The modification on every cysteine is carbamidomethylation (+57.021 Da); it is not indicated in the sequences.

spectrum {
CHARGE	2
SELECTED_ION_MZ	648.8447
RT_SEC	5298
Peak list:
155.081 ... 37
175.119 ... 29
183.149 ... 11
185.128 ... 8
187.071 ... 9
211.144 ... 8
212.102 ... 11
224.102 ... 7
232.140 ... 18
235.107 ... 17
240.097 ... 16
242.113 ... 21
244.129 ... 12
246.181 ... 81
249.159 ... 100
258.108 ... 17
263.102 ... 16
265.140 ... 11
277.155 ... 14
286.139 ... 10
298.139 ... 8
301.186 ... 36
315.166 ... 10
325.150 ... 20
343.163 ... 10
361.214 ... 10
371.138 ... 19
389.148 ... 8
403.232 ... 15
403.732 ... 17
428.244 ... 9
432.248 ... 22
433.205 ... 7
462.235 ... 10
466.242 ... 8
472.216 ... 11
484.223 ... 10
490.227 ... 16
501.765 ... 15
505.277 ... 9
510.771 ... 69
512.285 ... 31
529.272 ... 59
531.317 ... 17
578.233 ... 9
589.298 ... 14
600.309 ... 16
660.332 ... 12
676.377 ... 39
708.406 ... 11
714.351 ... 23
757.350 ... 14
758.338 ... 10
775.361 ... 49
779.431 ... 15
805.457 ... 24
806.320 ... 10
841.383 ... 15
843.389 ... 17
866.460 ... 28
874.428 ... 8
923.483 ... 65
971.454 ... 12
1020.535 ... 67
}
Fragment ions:
246.181: y2 +VK
432.248: y4 +AD
531.317: y5 +V
779.431: y7 +TF
866.460: y8 +S
923.483: y9 +G
1020.535: y10 +P
510.771: y10++
277.155: b2 +LY
501.765: y10-H2O++
249.159: a2
224.102: PGS-H2O internal
242.113: PGS internal
286.139: VAD internal
343.163: PGST internal
490.227: PGSTF internal
589.298: PGSTFV internal
Likeliest peptide: LYPGSTFVADVK (very strong, 99%)
Modified residues: none | Molecular formula: C61H93N13O18 | Monoisotopic mass: 1295.6762 Da | Explained intensity: 42% | Bond coverage: 7 of 11 | From protein: Phosphomannomutase/phosphoglucomutase (algC, Q5LUV6) | Residues: 290-301
Looks chimeric with: EQMILAGVEGAENAPAEGR, 3+, precursor 647.98. Ions: y1 175.119, y2 232.140, b2 258.108, b3 389.148, y5 529.272, y6 600.309, y7 714.351, y10 971.454

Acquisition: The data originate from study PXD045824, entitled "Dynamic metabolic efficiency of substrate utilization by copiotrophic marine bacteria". Organisms in this study: Alteromonas macleodii and Ruegeria pomeroyi DSS-3. The sample: strain: DSS-3; material: cells; medium: acetate. For digestion, trypsin was used. Instrument for these spectra: Orbitrap Fusion.